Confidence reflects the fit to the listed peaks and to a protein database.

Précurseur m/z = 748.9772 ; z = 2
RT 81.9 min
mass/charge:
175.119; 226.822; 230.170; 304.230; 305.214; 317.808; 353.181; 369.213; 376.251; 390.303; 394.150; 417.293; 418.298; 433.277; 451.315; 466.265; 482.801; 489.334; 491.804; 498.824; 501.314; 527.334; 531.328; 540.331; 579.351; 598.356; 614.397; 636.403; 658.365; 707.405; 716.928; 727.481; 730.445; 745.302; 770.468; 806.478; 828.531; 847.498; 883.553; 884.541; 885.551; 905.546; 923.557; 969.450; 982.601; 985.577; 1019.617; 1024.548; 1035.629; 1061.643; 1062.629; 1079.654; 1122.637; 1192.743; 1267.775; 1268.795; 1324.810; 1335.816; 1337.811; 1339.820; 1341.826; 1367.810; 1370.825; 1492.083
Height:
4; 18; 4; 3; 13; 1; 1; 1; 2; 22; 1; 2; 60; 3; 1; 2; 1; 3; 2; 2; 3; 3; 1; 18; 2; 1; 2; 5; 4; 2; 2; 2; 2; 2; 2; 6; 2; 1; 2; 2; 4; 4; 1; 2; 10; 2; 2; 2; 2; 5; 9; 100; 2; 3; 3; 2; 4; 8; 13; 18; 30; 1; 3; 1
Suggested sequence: (tmtpro)-LPPGTIIGAVVR - confident
PTMs: a TMTpro tag on the N-terminus
Cleavages seen: 8 of 11
Measured neutral mass: 1495.940 Da
Marked peaks: {"y1": 175.12, "cleaved tag": 305.21, "int PPGT": 353.18, "int PGTI": 369.21, "a1": 390.30, "b1": 418.30, "int PPGTI": 466.27, "y10-H2O²⁺": 482.80, "y10²⁺": 491.80, "y5": 501.31, "y11-H2O²⁺": 531.33, "y11²⁺": 540.33, "int PPGTII": 579.35, "y6": 614.40, "y7": 727.48, "b5": 770.47, "y8": 828.53, "b6": 883.55, "y9": 885.55, "y10": 982.60, "y11-H2O": 1061.64, "y11-NH3": 1062.63, "y11": 1079.65}

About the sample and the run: Protein cleavage by trypsin. Data acquired on Orbitrap Fusion Lumos.